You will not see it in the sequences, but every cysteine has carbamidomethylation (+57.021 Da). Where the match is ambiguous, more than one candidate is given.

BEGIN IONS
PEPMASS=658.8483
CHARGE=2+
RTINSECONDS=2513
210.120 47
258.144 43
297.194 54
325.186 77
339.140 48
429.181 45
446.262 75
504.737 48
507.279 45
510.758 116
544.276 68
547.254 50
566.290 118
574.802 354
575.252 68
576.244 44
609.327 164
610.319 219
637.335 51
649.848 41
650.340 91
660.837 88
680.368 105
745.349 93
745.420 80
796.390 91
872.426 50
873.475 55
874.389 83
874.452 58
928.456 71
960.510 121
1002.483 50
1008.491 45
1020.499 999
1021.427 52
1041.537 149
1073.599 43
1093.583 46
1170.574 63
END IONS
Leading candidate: PAKPQDAYGLEK
Est. probability: 99%
Chemical formula: C59H93N15O19
Bond coverage: 9 of 11
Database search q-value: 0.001
Order taken from the database: P4-D6
Annotated peaks:
mz,ion
446.262,y4
609.327,y5 +Y
680.368,y6 +A
1020.499,y9 +PQD
510.758,y9++
574.802,y10++ +K
610.319,y11++ +A
297.194,b3 +PAK
637.335,b6 +PQD
928.456,b9 +AYG
1041.537,b10 +L
1170.574,b11 +E
258.144,y2-H2O
1002.483,y9-H2O
566.290,y10-NH3++
649.848,p-H2O++
650.340,p-NH3++
575.252,PQDAY internal

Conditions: The sample was obtained from Adineta vaga. Experimental condition: material: whole animal soluble protein extract. The proteins had been digested by trypsin. Note that the instrument was timsTOF Pro.